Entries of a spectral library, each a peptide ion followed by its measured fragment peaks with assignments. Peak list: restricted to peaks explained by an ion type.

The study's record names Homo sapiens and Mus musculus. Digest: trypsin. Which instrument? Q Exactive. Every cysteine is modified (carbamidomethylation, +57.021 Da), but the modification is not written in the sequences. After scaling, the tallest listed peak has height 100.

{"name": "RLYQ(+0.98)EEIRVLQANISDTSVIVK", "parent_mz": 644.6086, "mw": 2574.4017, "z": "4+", "peaks": [[183.1123, 3, "IS-18 internal"], [186.0867, 4, "AN internal"], [201.1226, 5, "IS internal"], [203.0656, 4, "SD internal"], [217.0810, 2, "DT internal"], [246.1803, 8, "y2"], [359.2639, 9, "y3"], [401.2386, 2, "TSVI internal"], [403.1802, 4, "DTSV internal"], [415.7350, 2, "y8-18^2"], [458.3320, 4, "y4"], [545.2847, 5, "b8^2"], [545.3640, 7, "y5"], [562.2969, 6, "b4"], [576.6509, 4, "b14^3"], [594.8208, 10, "b9^2"], [640.3546, 3, "precursor-17^4"], [640.5994, 4, "precursor-17^4 M+1"], [640.8486, 4, "precursor-17^4 M+2"], [646.4114, 15, "y6"], [651.3622, 31, "b10^2"], [691.3389, 5, "b5"], [715.3915, 49, "b11^2"], [742.3992, 3, "b12-17^2"], [742.8998, 4, "b12-17^2 M+1"], [743.4226, 4, "y7-18"], [750.9100, 40, "b12^2"], [761.4382, 30, "y7"], [799.4203, 6, "b13-17^2"], [807.9316, 100, "b13^2"], [820.3799, 7, "b6"], [830.4602, 5, "y8-18"], [848.4702, 57, "y8"], [864.4727, 7, "b14^2"], [961.5571, 8, "y9"], [965.5005, 2, "b16^2"]]}
Match confidence: 0.90

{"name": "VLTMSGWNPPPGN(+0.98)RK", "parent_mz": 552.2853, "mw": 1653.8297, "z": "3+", "peaks": [[129.1020, 11, "y1-18"], [159.0913, 17, "immonium W"], [185.1644, 100, "a2"], [205.0997, 11, "TM-28 internal"], [213.1591, 40, "b2"], [215.1380, 5, "LT internal"], [233.0947, 7, "TM internal"], [244.1081, 6, "GW internal"], [296.1952, 6, "b3-18"], [301.1283, 5, "WN internal"], [303.2124, 15, "y2"], [314.2068, 10, "b3"], [331.1390, 7, "SGW internal"], [335.1866, 21, "y6^2"], [383.7131, 37, "y7^2"], [418.2406, 5, "y3"], [445.1790, 7, "SGWN internal"], [572.3141, 28, "y5"], [605.8018, 7, "y11^2"], [669.3675, 32, "y6"], [671.3168, 4, "y12^2"], [766.4205, 71, "y7"], [871.4117, 6, "b8-18"], [880.4633, 15, "y8"]]}
Match confidence: 0.98